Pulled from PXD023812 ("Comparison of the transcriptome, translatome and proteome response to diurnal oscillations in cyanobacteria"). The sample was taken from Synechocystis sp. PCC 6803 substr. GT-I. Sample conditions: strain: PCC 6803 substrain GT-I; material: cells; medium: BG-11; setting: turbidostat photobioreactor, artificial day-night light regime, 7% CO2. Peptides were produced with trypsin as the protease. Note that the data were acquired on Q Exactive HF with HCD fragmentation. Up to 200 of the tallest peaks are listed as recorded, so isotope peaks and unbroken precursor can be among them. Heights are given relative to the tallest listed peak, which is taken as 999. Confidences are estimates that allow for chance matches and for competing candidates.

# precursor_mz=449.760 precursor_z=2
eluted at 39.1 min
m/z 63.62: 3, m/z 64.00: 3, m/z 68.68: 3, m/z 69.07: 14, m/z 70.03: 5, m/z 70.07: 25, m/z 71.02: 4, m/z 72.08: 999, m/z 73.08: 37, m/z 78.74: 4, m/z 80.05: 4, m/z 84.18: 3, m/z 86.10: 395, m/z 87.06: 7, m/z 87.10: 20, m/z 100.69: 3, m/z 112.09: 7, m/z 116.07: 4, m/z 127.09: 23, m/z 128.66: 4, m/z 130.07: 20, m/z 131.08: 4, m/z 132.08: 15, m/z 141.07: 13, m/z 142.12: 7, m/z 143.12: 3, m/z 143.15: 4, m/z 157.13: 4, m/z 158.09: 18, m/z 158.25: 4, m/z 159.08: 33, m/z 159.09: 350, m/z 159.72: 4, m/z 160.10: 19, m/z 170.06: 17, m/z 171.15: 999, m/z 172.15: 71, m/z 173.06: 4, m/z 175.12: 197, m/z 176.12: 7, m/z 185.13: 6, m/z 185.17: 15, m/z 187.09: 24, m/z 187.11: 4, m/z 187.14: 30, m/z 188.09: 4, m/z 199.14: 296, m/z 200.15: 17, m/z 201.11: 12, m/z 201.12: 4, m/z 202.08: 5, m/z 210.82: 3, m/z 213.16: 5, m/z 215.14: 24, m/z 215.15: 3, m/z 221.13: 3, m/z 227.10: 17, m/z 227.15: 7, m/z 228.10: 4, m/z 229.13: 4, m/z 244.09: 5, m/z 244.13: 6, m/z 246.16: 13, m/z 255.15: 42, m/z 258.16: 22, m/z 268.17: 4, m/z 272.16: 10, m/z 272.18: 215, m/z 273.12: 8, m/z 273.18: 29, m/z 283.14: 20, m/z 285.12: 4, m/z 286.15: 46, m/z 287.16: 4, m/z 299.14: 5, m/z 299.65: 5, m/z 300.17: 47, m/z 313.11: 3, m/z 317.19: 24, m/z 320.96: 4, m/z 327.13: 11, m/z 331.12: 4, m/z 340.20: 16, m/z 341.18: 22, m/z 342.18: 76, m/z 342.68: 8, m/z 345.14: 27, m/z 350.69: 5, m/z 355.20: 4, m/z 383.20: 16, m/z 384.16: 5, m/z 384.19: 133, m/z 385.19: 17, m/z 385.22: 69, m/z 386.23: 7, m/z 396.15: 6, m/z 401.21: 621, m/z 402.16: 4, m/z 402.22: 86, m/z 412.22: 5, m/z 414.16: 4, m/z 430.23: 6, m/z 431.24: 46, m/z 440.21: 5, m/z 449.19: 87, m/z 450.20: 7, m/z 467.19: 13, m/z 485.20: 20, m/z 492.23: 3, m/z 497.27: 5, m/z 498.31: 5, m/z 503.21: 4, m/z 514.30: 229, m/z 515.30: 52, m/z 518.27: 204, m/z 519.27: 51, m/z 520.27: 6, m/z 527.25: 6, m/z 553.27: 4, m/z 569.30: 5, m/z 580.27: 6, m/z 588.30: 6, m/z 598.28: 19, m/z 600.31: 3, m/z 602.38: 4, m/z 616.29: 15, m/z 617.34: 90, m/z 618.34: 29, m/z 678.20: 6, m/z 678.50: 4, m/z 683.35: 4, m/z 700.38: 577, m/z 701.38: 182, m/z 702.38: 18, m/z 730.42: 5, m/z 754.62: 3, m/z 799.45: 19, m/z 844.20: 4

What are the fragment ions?
y1 = 175.12, y3 = 401.21, y4 = 514.30, y5 = 700.38, y5^2 = 350.69, y6 = 799.45, b2 = 199.14, b3 = 385.22, b4 = 498.31, y1-NH3 = 158.09, y2-H2O = 286.15, y3-H2O = 383.20, y3-NH3 = 384.19, y4-NH3 = 497.27, y5-NH3 = 683.35, y5-NH3^2 = 342.18, a2 = 171.15, PE internal = 227.10, WI-CO internal = 272.18, WI internal = 300.17, P immonium = 70.07, V immonium = 72.08, L/I immonium = 86.10, R-NH3 immonium = 112.09, W immonium = 159.09, V immonium 13C = 73.08, L/I immonium 13C = 87.10, W immonium 13C = 160.10, a2 13C = 172.15, y1 13C = 176.12, b2 13C = 200.15, WI-CO internal 13C = 273.18, y2-H2O 13C = 287.16, y5-NH3^2 13C = 342.68, y3-NH3 13C = 385.19, b3 13C = 386.23, y3 13C = 402.22, y4 13C = 515.30, y5 13C = 701.38, y5 13C2 = 702.38

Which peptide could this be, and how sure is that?
VVWIPER (0.99)

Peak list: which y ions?
y1, y3, y4, y5 and y6.

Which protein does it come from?
Alpha-1,4 glucan phosphorylase (glgP, P73546), residues 232 to 238.

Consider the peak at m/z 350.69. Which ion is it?
m/z 350.69 is due to y5^2, that is, the last 5 residues (WIPER), charge 2+.